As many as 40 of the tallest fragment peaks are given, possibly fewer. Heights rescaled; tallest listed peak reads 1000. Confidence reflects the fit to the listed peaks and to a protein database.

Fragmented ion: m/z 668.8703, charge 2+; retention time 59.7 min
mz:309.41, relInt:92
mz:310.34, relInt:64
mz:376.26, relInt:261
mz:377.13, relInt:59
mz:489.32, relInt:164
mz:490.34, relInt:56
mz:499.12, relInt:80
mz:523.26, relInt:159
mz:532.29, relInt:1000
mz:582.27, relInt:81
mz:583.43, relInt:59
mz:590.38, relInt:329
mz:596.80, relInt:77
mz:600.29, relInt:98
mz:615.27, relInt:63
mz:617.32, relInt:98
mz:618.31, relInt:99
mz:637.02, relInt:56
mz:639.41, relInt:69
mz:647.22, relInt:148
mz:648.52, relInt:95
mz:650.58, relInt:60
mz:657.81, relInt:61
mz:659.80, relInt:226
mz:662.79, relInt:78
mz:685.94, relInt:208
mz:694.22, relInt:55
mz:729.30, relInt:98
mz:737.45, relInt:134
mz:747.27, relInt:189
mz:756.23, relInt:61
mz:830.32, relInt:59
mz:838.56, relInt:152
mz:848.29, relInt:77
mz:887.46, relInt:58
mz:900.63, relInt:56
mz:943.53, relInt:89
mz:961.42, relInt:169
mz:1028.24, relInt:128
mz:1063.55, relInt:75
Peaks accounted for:
y1 +K(+229.16)	376.26
y2 +L	489.32
y3 +T	590.38
y4 +F	737.45
y5 +T	838.56
y7 +PQ	1063.55
y7++	532.29
y8++ +E	596.80
b5	499.12
b6 +T	600.29
b7 +F	747.27
b8 +T	848.29
b9 +L	961.42
y7-H2O++	523.26
b6-H2O	582.27
b7-H2O	729.30
b8-H2O	830.32
parent-H2O++	659.80
y1 isotope	377.13
y2 isotope	490.34
Candidate: SGEPQTFTLK(+229.16) (0.99)
Chemical formula: C57[13C]4H98N13[15N]O19; Monoisotopic mass: 1335.7237 Da; Mass error: +1.7 ppm; Explained intensity: 68%; Backbone bonds with an ion: 7 of 9; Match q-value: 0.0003; Species: Homo sapiens; Measured neutral mass: 1335.726 Da

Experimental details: Taxon: Homo sapiens. The proteins underwent trypsin digestion. Recorded with CID fragmentation (instrument: Orbitrap Fusion). MS2 resolution: low (0.5 m/z tolerance).